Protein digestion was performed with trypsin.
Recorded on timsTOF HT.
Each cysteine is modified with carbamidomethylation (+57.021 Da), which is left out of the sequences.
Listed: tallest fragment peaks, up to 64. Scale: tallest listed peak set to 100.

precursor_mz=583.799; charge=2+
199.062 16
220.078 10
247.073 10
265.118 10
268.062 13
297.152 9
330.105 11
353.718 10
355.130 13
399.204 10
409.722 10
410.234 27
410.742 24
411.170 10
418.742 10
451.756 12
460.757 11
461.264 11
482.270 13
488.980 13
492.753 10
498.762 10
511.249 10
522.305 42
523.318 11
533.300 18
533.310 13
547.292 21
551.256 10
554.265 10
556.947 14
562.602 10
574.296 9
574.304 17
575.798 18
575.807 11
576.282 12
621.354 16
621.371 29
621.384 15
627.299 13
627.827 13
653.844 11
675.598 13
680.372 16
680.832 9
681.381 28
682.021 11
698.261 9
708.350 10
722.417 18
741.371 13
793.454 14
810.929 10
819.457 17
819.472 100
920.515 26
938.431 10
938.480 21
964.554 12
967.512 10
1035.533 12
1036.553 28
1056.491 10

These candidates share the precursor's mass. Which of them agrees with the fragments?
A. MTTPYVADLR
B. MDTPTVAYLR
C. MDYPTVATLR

Answer: B
Matched fragment ions of the b and y series: 1 for A, 9 for B and 4 for C.

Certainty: 0.99
Explained peaks: y4 (522.305), y5 (621.371), y6 (722.417), y7 (819.472), y7++ (410.234), y8 (920.515), y8++ (460.757), y9 (1035.533), b2 (247.073), y8-H2O++ (451.756)